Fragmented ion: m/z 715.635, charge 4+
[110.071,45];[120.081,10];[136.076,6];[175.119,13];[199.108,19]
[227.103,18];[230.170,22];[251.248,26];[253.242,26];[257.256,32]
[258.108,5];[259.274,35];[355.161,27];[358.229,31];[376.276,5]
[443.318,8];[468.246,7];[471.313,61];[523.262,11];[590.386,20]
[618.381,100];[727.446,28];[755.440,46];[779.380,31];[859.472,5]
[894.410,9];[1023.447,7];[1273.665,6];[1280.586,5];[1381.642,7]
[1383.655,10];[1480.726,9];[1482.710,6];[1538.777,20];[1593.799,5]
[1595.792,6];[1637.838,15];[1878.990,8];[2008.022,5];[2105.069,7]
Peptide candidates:
#1 (tmt)-QLFHPEQLVTGK(tmt)EDAANNYAR: very high, 99%
Modified residues: a TMT 6/10/11-plex tag on the N-terminus and a TMT 6/10/11-plex tag on K12; Explained intensity: 76%; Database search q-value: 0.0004; Precursor neutral mass: 2858.511 Da; Stretches of unproven order: Q7-L8, T10-K12, A15-N17, N18-A20
Peak annotations: {"110.071": "imm H", "120.081": "imm F", "136.076": "imm Y", "175.119": "y1", "199.108": "internal-PE-CO", "227.103": "internal-PE", "230.170": "intact tag", "258.108": "internal-EQ", "355.161": "internal-PEQ", "358.229": "b1", "443.318": "a2", "468.246": "internal-PEQL", "471.313": "b2", "523.262": "y4", "590.386": "a3", "618.381": "b3", "727.446": "a4", "755.440": "b4", "779.380": "y7", "894.410": "y8", "1023.447": "y9", "1538.777": "y12", "1637.838": "y13", "1878.990": "y15", "2008.022": "y16", "2105.069": "y17"}

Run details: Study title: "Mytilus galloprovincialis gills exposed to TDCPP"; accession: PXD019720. Sampled organism(s): Mytilus galloprovincialis. Proteolytic enzyme: trypsin. Note that the instrument was LTQ Orbitrap Elite.